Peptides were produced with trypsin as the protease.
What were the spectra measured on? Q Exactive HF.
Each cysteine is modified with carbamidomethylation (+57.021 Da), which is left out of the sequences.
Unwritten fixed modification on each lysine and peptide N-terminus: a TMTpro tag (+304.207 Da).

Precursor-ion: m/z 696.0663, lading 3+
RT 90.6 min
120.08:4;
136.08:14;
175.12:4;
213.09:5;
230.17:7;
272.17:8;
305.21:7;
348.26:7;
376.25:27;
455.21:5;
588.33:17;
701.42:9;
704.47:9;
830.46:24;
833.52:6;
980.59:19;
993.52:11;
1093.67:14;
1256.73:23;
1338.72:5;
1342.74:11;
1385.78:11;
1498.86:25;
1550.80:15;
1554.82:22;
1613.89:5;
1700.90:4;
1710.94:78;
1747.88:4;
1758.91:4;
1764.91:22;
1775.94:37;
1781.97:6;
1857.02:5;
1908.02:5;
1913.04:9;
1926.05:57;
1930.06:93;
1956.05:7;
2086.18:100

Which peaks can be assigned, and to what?
immonium F 120.08
immonium Y 136.08
y1 175.12
internal PD 213.09
y2 272.17
tag ion 305.21
a1 348.26
b1 376.25
internal PDLE 455.21
b3 588.33
b4 701.42
y3 704.47
b5 830.46
y4 833.52
y5 980.59
b6 993.52
y6 1093.67
y7 1256.73
y8 1385.78
y9 1498.86
y10 1613.89
y11 1710.94
precursor 2086.18

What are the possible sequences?
APDLEYLFEKPR (confidence 0.99)

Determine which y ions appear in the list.
y1, y2, y3, y4, y5, y6, y7, y8, y9, y10 and y11.

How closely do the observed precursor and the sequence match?
The calculated value is m/z 696.0658, and the resulting error is +0.7 ppm.